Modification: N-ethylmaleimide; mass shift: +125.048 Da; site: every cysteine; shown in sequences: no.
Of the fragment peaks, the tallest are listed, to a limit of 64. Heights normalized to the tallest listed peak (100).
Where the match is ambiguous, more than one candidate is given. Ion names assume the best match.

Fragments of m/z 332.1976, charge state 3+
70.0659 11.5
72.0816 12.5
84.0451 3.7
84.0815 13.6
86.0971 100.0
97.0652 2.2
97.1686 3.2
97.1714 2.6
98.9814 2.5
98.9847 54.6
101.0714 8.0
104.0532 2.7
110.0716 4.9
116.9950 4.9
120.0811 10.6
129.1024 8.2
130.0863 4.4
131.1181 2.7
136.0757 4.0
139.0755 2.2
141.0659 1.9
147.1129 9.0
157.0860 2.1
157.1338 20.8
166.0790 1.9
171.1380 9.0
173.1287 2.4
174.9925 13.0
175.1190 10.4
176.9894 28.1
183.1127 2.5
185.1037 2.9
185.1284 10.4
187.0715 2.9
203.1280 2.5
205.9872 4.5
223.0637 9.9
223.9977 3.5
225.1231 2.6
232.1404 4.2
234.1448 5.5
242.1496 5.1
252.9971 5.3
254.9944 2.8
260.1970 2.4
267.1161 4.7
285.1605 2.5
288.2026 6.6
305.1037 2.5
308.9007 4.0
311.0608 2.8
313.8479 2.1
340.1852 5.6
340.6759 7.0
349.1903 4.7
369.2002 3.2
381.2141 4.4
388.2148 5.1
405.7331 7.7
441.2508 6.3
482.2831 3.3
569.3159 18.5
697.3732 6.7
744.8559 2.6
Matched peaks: y1+ 175.12, y2+ 232.14, y3+ 369.20, y3++ 185.10, y4+ 482.28, y5+ 569.32, y5++ 285.16, y6+ 697.37, y6++ 349.19, y7++ 405.73, y8++ 441.25, b2+ 185.13, y6-H2O++ 340.19, y6-NH3++ 340.68, a2+ 157.13, internal LQ 242.15, Imm-Q-NH3 84.05, Imm-L/I 86.10, Imm-Q 101.07, Imm-H 110.07
Suggested sequence: LALQSLHGR
Chance of being right: 0.99
Mass error: -1.0 ppm | Bonds covered: 8 of 8 | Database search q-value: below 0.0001 | Source protein: LD23835p (BubR1, Q7KN56) | Protein positions: 229-237 | Stretches of unproven order: none

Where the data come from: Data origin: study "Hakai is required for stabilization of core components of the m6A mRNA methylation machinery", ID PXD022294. Sample species: Drosophila melanogaster. Sample conditions: strain: S2R+; material: cells; genotype: control knockdown (lacZ dsRNA). Cleaved with trypsin. Acquisition: HCD on Q Exactive Plus.